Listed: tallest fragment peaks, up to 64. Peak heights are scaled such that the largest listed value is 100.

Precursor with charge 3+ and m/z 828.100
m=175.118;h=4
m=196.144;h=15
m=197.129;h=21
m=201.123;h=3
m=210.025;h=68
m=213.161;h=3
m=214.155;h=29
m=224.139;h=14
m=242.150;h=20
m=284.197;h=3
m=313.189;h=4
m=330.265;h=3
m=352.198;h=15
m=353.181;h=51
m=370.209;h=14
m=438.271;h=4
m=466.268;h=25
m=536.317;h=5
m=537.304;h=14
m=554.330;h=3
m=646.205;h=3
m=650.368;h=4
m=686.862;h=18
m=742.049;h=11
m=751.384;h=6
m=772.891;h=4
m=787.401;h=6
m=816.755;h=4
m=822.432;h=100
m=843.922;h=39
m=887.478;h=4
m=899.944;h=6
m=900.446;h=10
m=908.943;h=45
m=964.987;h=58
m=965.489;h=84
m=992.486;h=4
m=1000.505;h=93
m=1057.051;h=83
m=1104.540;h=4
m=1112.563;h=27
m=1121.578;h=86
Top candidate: QIQLALENAEERAEVAENSLVR
Certainty: fairly confident
Modified residues: none
Molecular formula: C104H176N32O38
Theoretical neutral mass: 2481.2823 Da
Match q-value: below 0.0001
Organism: Caenorhabditis elegans
Order not shown by the fragments: Q1-I2, L6-E7, N8-A9, E11-V21
Marked peaks:
175.118 → y(1)
201.123 → int. SL
213.161 → int. LV
214.155 → a(2)
224.139 → b(2)-H2O
242.150 → b(2)
313.189 → int. QLA
352.198 → b(3)-H2O
353.181 → b(3)-NH3
370.209 → b(3)
466.268 → b(4)-NH3
536.317 → b(5)-H2O
537.304 → b(5)-NH3
554.330 → b(5)
686.862 → y(12)++
751.384 → y(13)++
822.432 → p-NH3+++
843.922 → y(15)++
964.987 → y(17)++
965.489 → y(17)++ M+1
1000.505 → y(18)++
1057.051 → y(19)++
1112.563 → y(20)-NH3++

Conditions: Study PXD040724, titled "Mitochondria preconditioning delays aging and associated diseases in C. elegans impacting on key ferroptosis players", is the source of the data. Sampled organism(s): Caenorhabditis elegans. Recorded for this sample: material: whole worms; extract: tryptic digest of worm lysate. Protease for the digest: trypsin. Spectra were acquired on Q Exactive.